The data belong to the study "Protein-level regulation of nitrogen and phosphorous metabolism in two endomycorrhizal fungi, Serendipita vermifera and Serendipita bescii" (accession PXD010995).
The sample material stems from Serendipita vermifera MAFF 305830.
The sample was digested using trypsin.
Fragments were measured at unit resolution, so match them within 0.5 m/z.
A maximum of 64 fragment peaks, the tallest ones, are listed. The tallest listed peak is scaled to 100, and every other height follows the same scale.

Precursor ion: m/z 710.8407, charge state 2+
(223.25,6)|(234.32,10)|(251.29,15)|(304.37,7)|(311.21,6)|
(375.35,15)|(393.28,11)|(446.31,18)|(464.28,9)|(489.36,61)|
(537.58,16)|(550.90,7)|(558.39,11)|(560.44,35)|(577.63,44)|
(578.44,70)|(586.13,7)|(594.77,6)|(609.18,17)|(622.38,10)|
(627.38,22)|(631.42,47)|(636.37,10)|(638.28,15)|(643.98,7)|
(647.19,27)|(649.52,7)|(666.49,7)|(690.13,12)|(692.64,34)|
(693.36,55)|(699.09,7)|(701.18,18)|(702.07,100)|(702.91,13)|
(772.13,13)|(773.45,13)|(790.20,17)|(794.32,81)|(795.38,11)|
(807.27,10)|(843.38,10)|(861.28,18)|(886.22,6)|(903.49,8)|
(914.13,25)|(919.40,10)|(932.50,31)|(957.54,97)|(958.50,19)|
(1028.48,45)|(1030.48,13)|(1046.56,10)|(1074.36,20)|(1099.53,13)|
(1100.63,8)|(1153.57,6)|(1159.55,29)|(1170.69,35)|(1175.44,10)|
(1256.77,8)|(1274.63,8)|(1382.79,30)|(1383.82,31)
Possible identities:
* SYAAAYYAANLDK: 0.99
Modifications: none; Chemical formula: C65H93N15O21; Monoisotopic mass: 1419.6670 Da; Precursor mass error: -0.1 ppm; Share of listed intensity explained: 57%; Bond coverage: 11 of 12; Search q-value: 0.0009; Protein match: GMC oxidoreductase (M408DRAFT_333991, A0A0C2W1K5); Protein's organism: Serendipita vermifera
Ions assigned: 223.25 [a2], 251.29 [b2], 304.37 [b3-H2O], 375.35 [y3], 393.28 [b4], 446.31 [b5-H2O], 464.28 [b5], 489.36 [y4], 560.44 [y5], 586.13 [y11++], 627.38 [b6], 631.42 [y6], 702.07 [prec-H2O++], 790.20 [b7], 794.32 [y7], 795.38 [y7 isotope], 843.38 [b8-H2O], 861.28 [b8], 932.50 [b9], 957.54 [y8], 958.50 [y8 isotope], 1028.48 [y9], 1046.56 [b10], 1099.53 [y10], 1100.63 [y10 isotope], 1153.57 [y11-NH3], 1159.55 [b11], 1170.69 [y11], 1256.77 [b12-H2O], 1274.63 [b12]